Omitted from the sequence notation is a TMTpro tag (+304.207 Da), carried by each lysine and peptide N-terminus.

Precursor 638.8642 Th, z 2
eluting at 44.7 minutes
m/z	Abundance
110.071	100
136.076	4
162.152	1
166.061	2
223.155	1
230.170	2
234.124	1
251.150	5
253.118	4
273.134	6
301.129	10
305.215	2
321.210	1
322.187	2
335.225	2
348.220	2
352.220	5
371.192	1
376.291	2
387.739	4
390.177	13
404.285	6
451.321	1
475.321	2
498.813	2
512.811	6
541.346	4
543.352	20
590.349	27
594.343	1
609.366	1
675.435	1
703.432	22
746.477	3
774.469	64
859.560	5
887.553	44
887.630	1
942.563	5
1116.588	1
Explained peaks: 110.071: immonium H, 136.076: immonium Y, 223.155: internal LH-CO, 251.150: internal LH, 253.118: y2, 273.134: internal HY-CO, 301.129: internal HY, 305.215: whole tag, 322.187: internal ALH, 371.192: internal ADIA, 376.291: a1, 390.177: y3, 404.285: b1, 475.321: b2, 512.811: b7 2+, 590.349: b3, 594.343: b8 2+, 675.435: a4, 703.432: b4, 746.477: a5, 774.469: b5, 859.560: a6, 887.553: b6
Top candidate: VADIALHYA
Confidence in the match: 0.99
Modified residues: only the fixed ones | Molecular formula: C53[13C]7H94N12[15N]2O16 | Error: -0.7 ppm | Explained intensity: 86% | Backbone bonds with an ion: 8 of 8 | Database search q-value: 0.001 | Measured neutral mass: 1275.714 Da | Order not fixed by the main ion series: none

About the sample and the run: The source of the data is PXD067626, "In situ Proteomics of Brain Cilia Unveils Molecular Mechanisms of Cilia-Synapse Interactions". Source organism: Mus musculus. Sample conditions: extract: streptavidin-enriched biotinylated proteins; fraction: fraction 4. The digesting enzyme was trypsin. Fragmentation method: HCD.